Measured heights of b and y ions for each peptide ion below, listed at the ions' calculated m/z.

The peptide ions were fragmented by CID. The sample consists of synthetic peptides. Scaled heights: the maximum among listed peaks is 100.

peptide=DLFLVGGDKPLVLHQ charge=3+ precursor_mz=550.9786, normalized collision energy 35
199.11 1 y3++
229.12 11 b2
284.14 1 y2
305.19 1 y5++
353.72 37 y6++
376.19 14 b3
397.22 3 y3
417.76 2 y7++
473.26 3 b9++
475.28 12 y8++
489.27 15 b4
496.29 7 y4
503.79 9 y9++
521.78 7 b10++
532.30 55 y10++
578.32 2 b11++
581.83 37 y11++
588.34 23 b5
609.37 5 y5
627.86 5 b12++
638.37 33 y12++
645.36 4 b6
684.40 2 b13++
702.38 2 b7
706.42 12 y6
711.91 100 y13++
752.93 8 b14++
768.45 1 y14++
817.41 3 b8
834.52 1 y7
945.50 17 b9
949.55 1 y8
1006.57 1 y9
1042.56 1 b10
1063.59 1 y10
1155.64 1 b11
1162.66 1 y11
1254.71 1 b12
1275.74 1 y12
1367.79 1 b13

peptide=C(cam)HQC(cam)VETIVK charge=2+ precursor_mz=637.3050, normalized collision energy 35
246.18 14 y2
295.18 1 y5++
298.10 61 b2
343.13 1 b5++
359.27 6 y3
407.65 1 b6++
426.16 19 b3
458.18 6 b7++
460.31 31 y4
488.76 2 y8++
514.72 7 b8++
557.29 38 y9++
564.25 3 b9++
586.19 7 b4
589.36 21 y5
685.25 11 b5
688.42 14 y6
814.30 22 b6
848.45 58 y7
915.34 12 b7
976.51 100 y8
1028.43 29 b8
1113.57 1 y9
1127.50 30 b9

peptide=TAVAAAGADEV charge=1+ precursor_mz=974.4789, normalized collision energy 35
343.20 1 b4
362.16 1 y3
414.23 3 b5
433.19 1 y4
485.27 13 b6
490.21 2 y5
542.29 7 b7
561.25 21 y6
613.33 24 b8
632.29 17 y7
703.33 16 y8
728.36 30 b9
802.39 9 y9
857.40 100 b10
873.43 1 y10

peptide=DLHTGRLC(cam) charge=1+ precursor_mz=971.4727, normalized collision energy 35
292.13 1 y2
366.18 1 b3
448.23 1 y3
467.22 2 b4
505.26 1 y4
524.25 1 b5
606.30 2 y5
680.35 17 b6
743.36 5 y6
793.43 12 b7
856.45 100 y7

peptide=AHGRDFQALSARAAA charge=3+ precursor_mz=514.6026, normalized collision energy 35
161.09 1 y2
209.10 12 b2
230.14 1 y5++
232.13 1 y3
266.12 1 b3
269.13 1 b5++
273.65 1 y6++
330.20 2 y7++
342.66 2 b6++
365.71 1 y8++
388.23 3 y4
406.69 41 b7++
422.23 1 b4
442.21 54 b8++
459.27 14 y5
498.75 55 b9++
503.28 100 y10++
537.25 2 b5
542.27 13 b10++
546.30 61 y6
577.79 1 b11++
638.84 2 y12++
655.84 3 b12++
659.38 30 y7
667.35 96 y13++
684.32 3 b6
691.36 5 b13++
726.88 11 b14++
730.42 19 y8
735.88 3 y14++
812.38 4 b7
858.48 1 y9
883.42 7 b8
996.50 1 b9
1005.55 1 y10
1083.53 1 b10
1120.57 1 y11

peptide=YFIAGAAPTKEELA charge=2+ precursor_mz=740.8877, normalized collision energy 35
311.14 5 b2
332.18 2 y3
394.21 1 y7++
424.22 5 b3
461.22 1 y4
465.25 1 y9++
495.26 4 b4
529.28 1 y11++
552.28 3 b5
575.30 3 b11++
585.82 4 y12++
589.32 3 y5
623.32 17 b6
639.82 50 b12++
659.36 1 y13++
690.37 2 y6
694.36 28 b7
696.36 100 b13++
787.42 30 y7
791.41 1 b8
858.46 15 y8
892.46 3 b9
929.49 4 y9
986.52 13 y10
1020.55 3 b10
1057.55 7 y11
1149.59 4 b11
1170.64 2 y12
1278.64 27 b12
1317.70 1 y13
1391.72 1 b13

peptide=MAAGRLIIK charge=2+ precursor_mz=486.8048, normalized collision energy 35
147.11 10 y1
203.08 12 b2
244.13 1 b5++
260.20 17 y2
274.12 5 b3
300.67 1 b6++
321.74 1 y5++
331.14 1 b4
350.25 1 y6++
357.21 7 b7++
373.28 3 y3
385.77 27 y7++
413.75 3 b8++
421.28 19 y8++
600.33 9 b6
642.47 4 y5
699.49 13 y6
713.41 75 b7
770.52 45 y7
826.50 100 b8
841.56 20 y8